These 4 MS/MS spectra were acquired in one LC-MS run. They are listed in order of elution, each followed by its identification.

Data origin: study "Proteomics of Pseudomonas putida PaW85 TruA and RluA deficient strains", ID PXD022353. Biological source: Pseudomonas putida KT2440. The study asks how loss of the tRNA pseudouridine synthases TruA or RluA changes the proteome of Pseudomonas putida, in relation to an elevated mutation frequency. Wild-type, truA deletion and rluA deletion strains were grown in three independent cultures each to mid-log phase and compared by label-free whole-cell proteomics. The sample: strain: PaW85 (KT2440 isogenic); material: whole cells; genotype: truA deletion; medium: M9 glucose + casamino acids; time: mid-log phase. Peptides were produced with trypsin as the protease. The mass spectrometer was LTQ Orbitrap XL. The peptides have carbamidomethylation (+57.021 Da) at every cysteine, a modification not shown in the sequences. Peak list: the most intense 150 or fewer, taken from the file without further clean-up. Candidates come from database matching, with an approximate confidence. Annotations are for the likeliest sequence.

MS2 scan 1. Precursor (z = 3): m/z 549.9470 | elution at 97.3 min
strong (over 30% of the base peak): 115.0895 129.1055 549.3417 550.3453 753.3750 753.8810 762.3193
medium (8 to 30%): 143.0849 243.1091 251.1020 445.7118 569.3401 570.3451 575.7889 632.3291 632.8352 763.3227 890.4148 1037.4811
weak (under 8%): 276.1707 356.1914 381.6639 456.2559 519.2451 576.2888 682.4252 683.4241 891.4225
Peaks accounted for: 762.3193 y6 | 381.6639 y6²⁺ | 890.4148 y7 | 445.7118 y7²⁺ | 1037.4811 y8 | 519.2451 y8²⁺ | 575.7889 y9²⁺ | 632.3291 y10²⁺ | 753.3750 y13²⁺ | 243.1091 internal GGQ | 276.1707 internal FK | 356.1914 internal GGQL | 576.2888 y9²⁺ 13C | 632.8352 y10²⁺ 13C | 753.8810 y13²⁺ 13C | 763.3227 y6 13C
Call: AAGGQLLFKPCSENR
Reliability: fairly high
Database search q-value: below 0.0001; Species: Pseudomonas putida; Order not shown by the fragments: G3-Q5, P10-R15
Likely co-fragmented peptide: DYLKADNAAIIAHTK, 3+, precursor 548.63. Ions: 456.2559 y4 | 569.3401 y5 | 682.4252 y6 | 891.4225 b8

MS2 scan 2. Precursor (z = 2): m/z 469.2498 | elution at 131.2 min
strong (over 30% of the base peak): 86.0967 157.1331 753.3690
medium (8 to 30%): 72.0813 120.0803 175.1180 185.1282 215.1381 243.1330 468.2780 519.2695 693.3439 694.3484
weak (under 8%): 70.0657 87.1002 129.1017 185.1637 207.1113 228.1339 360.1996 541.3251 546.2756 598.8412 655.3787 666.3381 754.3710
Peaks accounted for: 175.1180 y1 | 519.2695 y4 | 666.3381 y5 | 753.3690 y6 | 185.1282 b2 | 157.1331 a2 | 86.0967 L/I immonium | 120.0803 F immonium | 87.1002 L/I immonium 13C | 754.3710 y6 13C
Call: ALSFCIAR
Reliability: high
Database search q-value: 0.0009; Species: Pseudomonas putida; Order not shown by the fragments: A1-L2, C5-A7

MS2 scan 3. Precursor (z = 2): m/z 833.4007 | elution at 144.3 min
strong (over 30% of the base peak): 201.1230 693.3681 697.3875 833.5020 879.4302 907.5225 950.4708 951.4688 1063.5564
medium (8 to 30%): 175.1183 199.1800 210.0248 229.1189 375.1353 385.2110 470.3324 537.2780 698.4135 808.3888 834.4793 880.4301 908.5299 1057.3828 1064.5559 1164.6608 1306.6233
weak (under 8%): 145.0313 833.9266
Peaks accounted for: 175.1183 y1 | 537.2780 y4 | 693.3681 y6 | 808.3888 y7 | 879.4302 y8 | 950.4708 y9 | 1063.5564 y10 | 1306.6233 y12 | 229.1189 b2 | 201.1230 a2 | 375.1353 internal MDQ | 880.4301 y8 13C | 951.4688 y9 13C | 1064.5559 y10 13C
Call: EVMDQLAADGVQAYR
Reliability: high
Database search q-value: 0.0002; Species: Pseudomonas putida; Order not shown by the fragments: E1-V2, D4-Q5, G10-V11, Q12-Y14

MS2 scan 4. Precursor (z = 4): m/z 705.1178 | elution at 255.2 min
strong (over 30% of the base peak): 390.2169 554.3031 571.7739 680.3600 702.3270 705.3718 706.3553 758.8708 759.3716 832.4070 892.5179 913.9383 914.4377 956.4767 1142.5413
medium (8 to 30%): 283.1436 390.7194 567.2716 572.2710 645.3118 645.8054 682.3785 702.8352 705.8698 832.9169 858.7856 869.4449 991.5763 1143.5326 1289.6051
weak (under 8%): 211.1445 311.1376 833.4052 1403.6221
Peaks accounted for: 554.3031 y4 | 869.4449 y7 | 956.4767 y8 | 1142.5413 y10 | 571.7739 y10²⁺ | 1289.6051 y11 | 645.3118 y11²⁺ | 702.3270 y12²⁺ | 758.8708 y13²⁺ | 832.4070 y14²⁺ | 913.9383 y15²⁺ | 682.3785 b6 | 390.2169 b7²⁺ | 892.5179 b8 | 991.5763 b9 | 211.1445 internal PI | 283.1436 internal YF-CO | 311.1376 internal YF | 390.7194 b7²⁺ 13C | 572.2710 y10²⁺ 13C | 702.8352 y12²⁺ 13C | 759.3716 y13²⁺ 13C | 914.4377 y15²⁺ 13C
Call: VLKDPEPIVYFLNFGESSLDHELR
Reliability: fairly high
Lower-ranked matches: VLKDPEPLVYFLNFGESSLDHELR - very low
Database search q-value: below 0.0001; Species: Pseudomonas putida; Order not shown by the fragments: V1-E6, G15-E16, S18-D20, H21-R24